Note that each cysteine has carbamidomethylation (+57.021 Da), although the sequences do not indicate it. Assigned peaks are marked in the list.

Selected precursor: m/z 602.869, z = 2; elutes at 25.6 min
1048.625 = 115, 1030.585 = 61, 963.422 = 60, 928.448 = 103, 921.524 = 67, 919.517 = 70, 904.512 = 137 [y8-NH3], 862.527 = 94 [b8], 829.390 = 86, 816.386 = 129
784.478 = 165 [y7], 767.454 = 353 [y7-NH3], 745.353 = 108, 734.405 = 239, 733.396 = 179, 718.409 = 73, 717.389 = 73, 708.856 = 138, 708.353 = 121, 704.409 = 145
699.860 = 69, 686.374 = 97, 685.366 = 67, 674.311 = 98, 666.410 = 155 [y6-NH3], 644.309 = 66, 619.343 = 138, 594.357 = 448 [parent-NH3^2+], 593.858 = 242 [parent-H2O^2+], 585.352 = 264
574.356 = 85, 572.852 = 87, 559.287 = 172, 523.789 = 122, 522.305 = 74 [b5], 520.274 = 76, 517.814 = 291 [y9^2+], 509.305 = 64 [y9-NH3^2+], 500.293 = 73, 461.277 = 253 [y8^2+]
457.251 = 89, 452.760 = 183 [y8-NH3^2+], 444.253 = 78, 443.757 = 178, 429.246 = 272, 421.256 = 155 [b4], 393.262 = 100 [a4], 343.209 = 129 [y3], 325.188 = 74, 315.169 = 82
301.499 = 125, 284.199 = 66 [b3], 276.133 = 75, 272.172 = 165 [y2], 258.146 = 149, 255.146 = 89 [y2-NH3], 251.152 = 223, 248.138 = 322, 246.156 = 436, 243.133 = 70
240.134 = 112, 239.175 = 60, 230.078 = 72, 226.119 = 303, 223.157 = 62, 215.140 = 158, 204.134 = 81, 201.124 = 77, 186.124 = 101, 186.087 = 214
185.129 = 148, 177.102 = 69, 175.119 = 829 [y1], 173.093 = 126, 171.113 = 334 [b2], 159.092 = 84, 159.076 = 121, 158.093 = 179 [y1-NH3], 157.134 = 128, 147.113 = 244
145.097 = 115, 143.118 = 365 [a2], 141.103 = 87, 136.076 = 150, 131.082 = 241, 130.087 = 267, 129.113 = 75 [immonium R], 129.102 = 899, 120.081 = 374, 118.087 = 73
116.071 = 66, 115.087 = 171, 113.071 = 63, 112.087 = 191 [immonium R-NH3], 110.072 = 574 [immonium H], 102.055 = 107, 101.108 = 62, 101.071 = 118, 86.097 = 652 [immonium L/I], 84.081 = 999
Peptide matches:
1) AVLHTALRAPR | very high
Mods: none
Formula: C53H93N19O13
Monoisotopic mass: 1203.7200 Da
Intensity explained: 36%
Backbone bonds with an ion: 7 of 10
Source protein: Glucose-6-phosphate isomerase (pgi, A0ABY6IHD2)
Species: Streptomyces peucetius
Probable co-eluting peptide: EGGFAADGETPR [z=2] - y5 559.287, y6 674.311, y7 745.353, y8 816.386

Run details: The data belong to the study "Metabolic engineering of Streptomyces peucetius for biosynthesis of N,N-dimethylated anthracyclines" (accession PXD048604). Derived from Streptomyces peucetius subsp. caesius. Proteins were proteolysed with trypsin. The instrument in this experiment was Q Exactive HF; ions were fragmented by HCD.